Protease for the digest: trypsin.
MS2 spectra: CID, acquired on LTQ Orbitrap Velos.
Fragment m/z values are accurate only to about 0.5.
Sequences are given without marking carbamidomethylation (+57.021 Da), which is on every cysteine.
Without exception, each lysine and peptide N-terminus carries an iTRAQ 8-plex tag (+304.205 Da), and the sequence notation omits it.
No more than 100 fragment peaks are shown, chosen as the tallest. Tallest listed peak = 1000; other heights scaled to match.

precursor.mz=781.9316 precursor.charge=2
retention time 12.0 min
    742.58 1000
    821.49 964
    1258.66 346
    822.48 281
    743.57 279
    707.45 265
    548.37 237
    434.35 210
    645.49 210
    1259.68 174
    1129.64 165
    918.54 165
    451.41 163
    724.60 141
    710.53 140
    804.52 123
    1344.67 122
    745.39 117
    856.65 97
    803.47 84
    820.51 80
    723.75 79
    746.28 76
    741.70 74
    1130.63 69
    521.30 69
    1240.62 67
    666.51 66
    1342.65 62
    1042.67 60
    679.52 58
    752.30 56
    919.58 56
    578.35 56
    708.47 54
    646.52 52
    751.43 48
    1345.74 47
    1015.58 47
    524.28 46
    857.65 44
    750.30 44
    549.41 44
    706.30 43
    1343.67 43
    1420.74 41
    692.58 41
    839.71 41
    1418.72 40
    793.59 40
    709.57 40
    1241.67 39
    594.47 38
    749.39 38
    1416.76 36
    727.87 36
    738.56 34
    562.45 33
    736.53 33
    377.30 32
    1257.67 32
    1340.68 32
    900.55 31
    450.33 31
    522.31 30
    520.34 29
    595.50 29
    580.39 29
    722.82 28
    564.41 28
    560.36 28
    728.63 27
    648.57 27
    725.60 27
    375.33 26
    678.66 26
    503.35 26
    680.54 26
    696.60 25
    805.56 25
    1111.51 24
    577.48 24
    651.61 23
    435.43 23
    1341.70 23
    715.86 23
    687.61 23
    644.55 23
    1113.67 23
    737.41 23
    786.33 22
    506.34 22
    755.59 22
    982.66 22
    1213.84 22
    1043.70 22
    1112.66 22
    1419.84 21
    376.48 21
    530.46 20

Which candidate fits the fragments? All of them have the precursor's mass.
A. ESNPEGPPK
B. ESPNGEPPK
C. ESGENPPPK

Best fit: C
Matching b and y ions: 10 for A, 10 for B and 15 for C.

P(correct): 99%
Labelled peaks: 451.41 [y1] | 548.37 [y2] | 645.49 [y3] | 742.58 [y4] | 856.65 [y5] | 1042.67 [y7] | 1129.64 [y8] | 434.35 [b1] | 521.30 [b2] | 578.35 [b3] | 707.45 [b4] | 821.49 [b5] | 918.54 [b6] | 1015.58 [b7] | 530.46 [y2-H2O] | 724.60 [y4-H2O] | 503.35 [b2-H2O] | 560.36 [b3-H2O] | 803.47 [b5-H2O] | 804.52 [b5-NH3] | 900.55 [b6-H2O] | 435.43 [b1 M+1] | 522.31 [b2 M+1] | 549.41 [y2 M+1] | 646.52 [y3 M+1] | 708.47 [b4 M+1] | 743.57 [y4 M+1] | 805.56 [b5-NH3 M+1] | 822.48 [b5 M+1] | 857.65 [y5 M+1] | 919.58 [b6 M+1] | 1043.70 [y7 M+1] | 1130.63 [y8 M+1]